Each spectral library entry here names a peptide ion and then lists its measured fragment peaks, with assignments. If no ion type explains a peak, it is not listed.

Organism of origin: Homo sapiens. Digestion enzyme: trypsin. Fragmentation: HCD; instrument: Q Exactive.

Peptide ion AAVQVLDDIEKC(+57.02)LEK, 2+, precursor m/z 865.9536
101.071(14) imm. Q
115.087(6) a2
129.102(18) y1-H2O
130.086(9) y1-NH3
143.081(15) b2
147.113(14) y1
171.113(6) AV internal
200.139(12) VQ-CO internal
228.134(60) VQ internal
229.119(5) LD internal
242.150(37) b3
258.145(13) y2-H2O
276.155(9) y2
299.171(13) AVQ internal
327.202(9) VQV internal
341.218(8) QVL internal
344.145(5) LDD internal
353.182(11) b4-NH3
370.208(49) b4
389.239(6) y3
398.239(5) AVQV internal
403.164(6) C(+57.02)LE internal
441.282(9) a5
452.249(6) b5-NH3
469.276(24) b5
531.259(9) y4-H2O
549.269(29) y4
677.364(25) y5
681.351(8) y11^2
736.376(15) y12-H2O^2
736.869(25) y12-NH3^2
745.380(10) y12^2
794.915(12) y13^2
806.407(20) y6
919.490(21) y7
1034.517(30) y8
1131.532(5) y9-H2O
1149.544(60) y9
1244.620(7) y10-H2O
1262.629(100) y10
1343.676(6) y11-H2O
1361.698(51) y11
1472.735(14) y12-NH3
1489.753(12) y12
How sure: 99%